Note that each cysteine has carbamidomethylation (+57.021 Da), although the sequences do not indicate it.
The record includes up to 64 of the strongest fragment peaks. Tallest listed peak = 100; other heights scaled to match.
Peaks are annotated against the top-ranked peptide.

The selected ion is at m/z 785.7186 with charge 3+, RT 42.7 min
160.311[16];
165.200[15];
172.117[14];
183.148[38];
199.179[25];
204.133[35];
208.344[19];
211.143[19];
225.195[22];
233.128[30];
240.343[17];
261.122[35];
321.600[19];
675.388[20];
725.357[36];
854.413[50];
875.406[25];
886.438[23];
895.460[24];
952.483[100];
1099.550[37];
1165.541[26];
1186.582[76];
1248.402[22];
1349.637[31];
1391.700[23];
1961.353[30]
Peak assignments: 183.148 is internal PL-CO, 204.133 is y2, 211.143 is internal PL, 233.128 is a2, 261.122 is b2, 725.357 is y6, 875.406 is b8-H2O, 895.460 is y8, 952.483 is y9, 1099.550 is y10, 1186.582 is y11, 1349.637 is y12
Likeliest peptide: YPLTETTSLYSFGGISYRN[Deamidated]GK (confidence 85%)
Mods: deamidation on N19
Chemical formula: C107H159N25O35
Error: -3.8 ppm
Explained intensity: 59%
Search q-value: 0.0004
From protein: TonB-dependent receptor, plug (Fjoh_1490, A5FJU2)
Location: 356-376
Organism: Flavobacterium johnsoniae
Residues whose order the peaks leave open: Y1-P2, L3-L9, G14-I15, S16-N19, G20-K21

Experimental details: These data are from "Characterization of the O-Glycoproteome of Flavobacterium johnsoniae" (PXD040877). This one is from Flavobacterium johnsoniae UW101. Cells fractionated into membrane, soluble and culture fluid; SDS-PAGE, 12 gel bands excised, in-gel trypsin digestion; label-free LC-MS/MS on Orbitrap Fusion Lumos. Sample conditions: strain: UW101; extract: SDS-PAGE gel bands, trypsin digest. Peptides were generated by digestion with trypsin. The measurements were made on Orbitrap Fusion Lumos.